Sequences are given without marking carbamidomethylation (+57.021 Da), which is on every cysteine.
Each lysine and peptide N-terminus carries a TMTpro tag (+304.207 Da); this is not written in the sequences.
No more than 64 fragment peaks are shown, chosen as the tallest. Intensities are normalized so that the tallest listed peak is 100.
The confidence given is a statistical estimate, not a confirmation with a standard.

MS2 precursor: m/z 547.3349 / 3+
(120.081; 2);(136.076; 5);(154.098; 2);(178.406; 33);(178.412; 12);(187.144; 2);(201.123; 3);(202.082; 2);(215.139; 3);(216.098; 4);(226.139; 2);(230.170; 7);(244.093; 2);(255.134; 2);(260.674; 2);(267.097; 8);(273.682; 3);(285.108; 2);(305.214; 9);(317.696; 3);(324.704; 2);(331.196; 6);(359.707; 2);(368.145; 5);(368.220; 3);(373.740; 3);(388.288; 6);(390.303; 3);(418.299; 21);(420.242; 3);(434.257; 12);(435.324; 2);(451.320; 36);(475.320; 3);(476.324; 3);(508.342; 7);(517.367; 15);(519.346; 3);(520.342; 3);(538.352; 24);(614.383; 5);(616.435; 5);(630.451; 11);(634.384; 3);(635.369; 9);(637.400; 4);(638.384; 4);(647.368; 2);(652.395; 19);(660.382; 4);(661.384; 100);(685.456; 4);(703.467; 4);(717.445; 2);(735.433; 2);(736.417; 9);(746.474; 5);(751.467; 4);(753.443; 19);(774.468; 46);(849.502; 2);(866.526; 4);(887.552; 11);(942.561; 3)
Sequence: LQDILTNSK
Confidence: very strong
PTMs: only the fixed ones
Elemental formula: C60[13C]14H128N14[15N]4O22
Protein match: GRIP1-associated protein 1 (GRIPAP1, Q4V328)
Location: 632-640
Order taken from the database: Q2-D3
Ion assignments: {"187.144": "internal LT-CO", "202.082": "internal NS", "215.139": "internal LT", "216.098": "internal TN", "244.093": "internal QD", "260.674": "y2-H2O++", "305.214": "cleaved tag", "317.696": "y3-H2O++", "368.220": "y4-H2O++", "390.303": "a1", "418.299": "b1", "451.320": "y1", "520.342": "y2-H2O", "538.352": "y2", "634.384": "y3-H2O", "635.369": "y3-NH3", "652.395": "y3", "661.384": "b3", "735.433": "y4-H2O", "736.417": "y4-NH3", "746.474": "a4", "753.443": "y4", "774.468": "b4", "849.502": "y5-NH3", "866.526": "y5", "887.552": "b5"}

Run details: Source organism: Homo sapiens. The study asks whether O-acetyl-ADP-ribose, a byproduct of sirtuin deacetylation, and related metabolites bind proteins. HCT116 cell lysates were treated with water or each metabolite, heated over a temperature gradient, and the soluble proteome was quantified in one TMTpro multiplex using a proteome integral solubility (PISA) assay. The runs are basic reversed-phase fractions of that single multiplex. Recorded for this sample: strain: HCT116; material: cell lysate; extract: soluble fraction after 48-58 °C heat gradient; multiplexed treatments: water control, O-acetyl-ADP-ribose, ADP-ribose, nicotinamide, NAD, AMP (1 mM each). Proteins were subjected to digestion with trypsin. Instrument = Orbitrap Fusion Lumos; fragmentation = HCD.